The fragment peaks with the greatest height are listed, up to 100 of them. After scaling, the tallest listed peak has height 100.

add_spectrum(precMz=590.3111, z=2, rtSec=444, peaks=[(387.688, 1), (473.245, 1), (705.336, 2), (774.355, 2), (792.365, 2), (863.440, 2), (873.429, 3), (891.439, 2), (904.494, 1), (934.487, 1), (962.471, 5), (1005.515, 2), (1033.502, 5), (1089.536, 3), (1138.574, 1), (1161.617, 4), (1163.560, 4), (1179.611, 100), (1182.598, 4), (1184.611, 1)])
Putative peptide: RQQYESVAAK
Probability: 0.99
Mods: none | Chemical formula: C50H82N16O17 | Calculated monoisotopic mass: 1178.6044 Da | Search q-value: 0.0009 | Protein: Vimentin (VIM, P08670) | Precursor neutral mass: 1178.608 Da | Peptide ends: one end was not made by the enzyme | Stretches of unproven order: R1-E5
Assigned peaks: 705.336: b(5) | 792.365: b(6) | 891.439: b(7) | 962.471: b(8) | 1033.502: b(9) | 1005.515: y(9)-H2O | 774.355: b(6)-H2O | 873.429: b(7)-H2O | 863.440: a(7) | 1179.611: parent

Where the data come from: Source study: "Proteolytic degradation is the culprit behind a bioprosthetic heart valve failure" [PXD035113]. The sample under study is from Homo sapiens. Digestion was done with trypsin. MS used: maXis.